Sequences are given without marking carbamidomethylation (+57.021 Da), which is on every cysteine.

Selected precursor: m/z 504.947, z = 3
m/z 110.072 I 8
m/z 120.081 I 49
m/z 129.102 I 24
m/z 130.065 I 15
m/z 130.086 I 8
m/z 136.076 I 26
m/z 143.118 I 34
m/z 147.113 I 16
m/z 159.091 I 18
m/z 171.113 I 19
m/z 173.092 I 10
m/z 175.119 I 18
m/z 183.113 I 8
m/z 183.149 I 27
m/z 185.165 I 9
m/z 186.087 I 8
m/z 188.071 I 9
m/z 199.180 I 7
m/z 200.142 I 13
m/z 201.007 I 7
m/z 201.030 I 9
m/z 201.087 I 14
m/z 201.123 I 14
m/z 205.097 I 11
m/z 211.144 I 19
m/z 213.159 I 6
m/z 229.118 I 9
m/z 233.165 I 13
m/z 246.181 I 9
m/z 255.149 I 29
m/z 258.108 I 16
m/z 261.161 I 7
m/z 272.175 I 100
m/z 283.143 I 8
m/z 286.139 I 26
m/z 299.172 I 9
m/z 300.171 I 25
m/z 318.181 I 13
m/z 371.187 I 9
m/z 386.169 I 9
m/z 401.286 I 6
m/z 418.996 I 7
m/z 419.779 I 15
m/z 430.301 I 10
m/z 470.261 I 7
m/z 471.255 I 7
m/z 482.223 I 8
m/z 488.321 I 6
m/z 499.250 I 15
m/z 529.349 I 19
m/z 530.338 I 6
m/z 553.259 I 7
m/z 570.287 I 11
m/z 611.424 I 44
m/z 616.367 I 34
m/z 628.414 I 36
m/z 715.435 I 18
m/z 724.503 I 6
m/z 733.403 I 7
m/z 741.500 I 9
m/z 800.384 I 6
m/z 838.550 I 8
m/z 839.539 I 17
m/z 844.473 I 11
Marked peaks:
147.113,y1
246.181,y2
430.301,y4
616.367,y6
715.435,y7
844.473,y8
201.087,b2
386.169,b4
499.250,b5
570.287,b6
129.102,y1-18
130.086,y1-17
300.171,y6-17^2+
482.223,b5-17
553.259,b6-17
173.092,a2
471.255,a5
258.108,int GEA
286.139,int EVG
299.172,int ANI
Best hit: AEANIAVEVGEALVK
Match confidence: confident
Alternatives: none in contention
Theoretical neutral mass: 1511.8195 Da
Bond coverage: 10 of 14
Organism: Tenebrio molitor

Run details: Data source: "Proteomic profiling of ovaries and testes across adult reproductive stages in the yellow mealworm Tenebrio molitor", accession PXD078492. The biological material was derived from Tenebrio molitor. The sample: material: ovary; time: 1 days post-eclosion. Protein digestion was performed with trypsin. Acquisition: HCD on Q Exactive HF.